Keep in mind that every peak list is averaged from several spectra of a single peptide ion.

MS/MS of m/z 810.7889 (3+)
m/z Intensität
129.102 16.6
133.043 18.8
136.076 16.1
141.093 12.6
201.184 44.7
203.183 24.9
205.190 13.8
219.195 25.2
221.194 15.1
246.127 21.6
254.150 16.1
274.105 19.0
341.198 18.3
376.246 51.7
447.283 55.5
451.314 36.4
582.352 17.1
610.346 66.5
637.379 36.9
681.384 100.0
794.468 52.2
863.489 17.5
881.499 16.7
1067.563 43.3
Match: (+304.21)-AAYALSEGLGVIAC(+57.02)IGEK(+304.21) (confidence 99%)
Modifications: an iTRAQ 8-plex tag on the N-terminus, carbamidomethylation on C14 and an iTRAQ 8-plex tag on K18
Calculated monoisotopic mass: 2429.3450 Da
Protein: Triosephosphate isomerase, chloroplastic (TIM, Q9SKP6)
Protein positions: 173-190
Taxon: Arabidopsis thaliana
Fragment annotation: 133.043 is immonium C(cam); 136.076 is immonium Y; 274.105 is SEG internal; 376.246 is b1; 447.283 is b2; 451.314 is y1; 582.352 is a3; 610.346 is b3; 637.379 is y3; 681.384 is b4; 794.468 is b5; 863.489 is b6-H2O; 881.499 is b6; 1067.563 is b8

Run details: Species of origin: Arabidopsis thaliana. Fragment ions were generated by HCD.